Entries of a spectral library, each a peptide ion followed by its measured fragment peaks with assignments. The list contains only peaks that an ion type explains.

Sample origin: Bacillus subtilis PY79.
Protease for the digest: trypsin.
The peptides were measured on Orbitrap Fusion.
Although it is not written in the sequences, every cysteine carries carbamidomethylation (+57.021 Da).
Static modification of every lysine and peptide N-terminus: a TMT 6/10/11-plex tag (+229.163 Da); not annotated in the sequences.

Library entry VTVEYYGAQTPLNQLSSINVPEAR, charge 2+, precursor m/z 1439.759
136.0757	32	immonium Y
158.0930	25	y1-17
173.1287	32	internal TV-28
175.1192	137	y1
201.1247	23	internal TV
211.1441	23	internal PL
227.1031	55	internal PE
230.1705	680	tag ion
243.1094	32	internal NQ
246.1565	253	y2
298.1400	44	internal PEA
301.2443	374	a1
315.1670	29	internal SIN
325.1877	57	internal PLN
329.2394	463	b1
330.1670	26	internal TVE
402.2929	54	a2
412.2769	86	b2-18
430.2876	594	b2
453.2465	73	internal PLNQ
455.2261	163	y4-17
472.2526	323	y4
501.3616	172	a3
511.3460	102	b3-18
529.3567	294	b3
566.3301	33	internal PLNQL
571.3219	78	y5
630.4042	170	a4
658.3994	999	b4
668.3366	32	y6-17
685.3645	105	y6
793.4689	128	a5
798.4424	28	y7
821.4634	436	b5
885.4747	46	y8
956.5300	79	a6
972.5135	118	y9
984.5256	127	b6
1041.5481	199	b7
1085.5984	109	y10
1112.5868	163	b8
1196.6304	22	y11-17
1213.6537	41	y11
1240.6423	96	b9
1341.6890	28	b10
1537.8411	27	y14
P(correct): 0.99